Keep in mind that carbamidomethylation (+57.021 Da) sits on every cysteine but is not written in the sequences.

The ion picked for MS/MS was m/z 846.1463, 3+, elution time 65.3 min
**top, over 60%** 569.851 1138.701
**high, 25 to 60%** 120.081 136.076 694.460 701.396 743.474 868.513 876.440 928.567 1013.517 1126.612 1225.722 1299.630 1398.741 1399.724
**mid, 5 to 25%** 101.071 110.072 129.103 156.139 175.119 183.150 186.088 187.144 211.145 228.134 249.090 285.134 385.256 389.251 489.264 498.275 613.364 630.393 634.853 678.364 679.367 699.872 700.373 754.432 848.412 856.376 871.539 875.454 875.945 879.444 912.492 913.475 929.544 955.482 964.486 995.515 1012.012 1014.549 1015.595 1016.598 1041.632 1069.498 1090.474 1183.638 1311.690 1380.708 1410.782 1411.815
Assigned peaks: imm. Q (101.071) | y1 (175.119) | int(PL-CO) (183.150) | int(GQ) (186.088) | int(PL) (211.145) | y3 (389.251) | b9-H2O^2 (498.275) | y10^2 (569.851) | y11^2 (613.364) | y5 (630.393) | b13^2 (699.872) | b13^2 M+1 (700.373) | y6 (743.474) | b6 (754.432) | y7 (871.539) | b8 (912.492) | y8 (928.567) | b9-H2O (995.515) | y9 (1041.632) | b10 (1126.612) | y10 (1138.701) | b11 (1183.638) | y11 (1225.722) | b12 (1311.690) | b13-H2O (1380.708) | b13 (1398.741) | y13 (1410.782)
Interpretation: LRQLENGTTLGQSPLGQIQLTIR (very high, 99%)
Mods: none
Molecular formula: C109H190N34O35
Neutral mass: 2535.417 Da

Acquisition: In terms of species, the sample is from Homo sapiens. Sample details: strain: Jurkat; extract: K-GG peptide immunoprecipitation; method: SILAC triple labelling (light/medium/heavy), basic reversed-phase fractionation; fraction: basic reversed-phase fraction 3. Proteins were subjected to digestion with trypsin. Fragmentation type: HCD.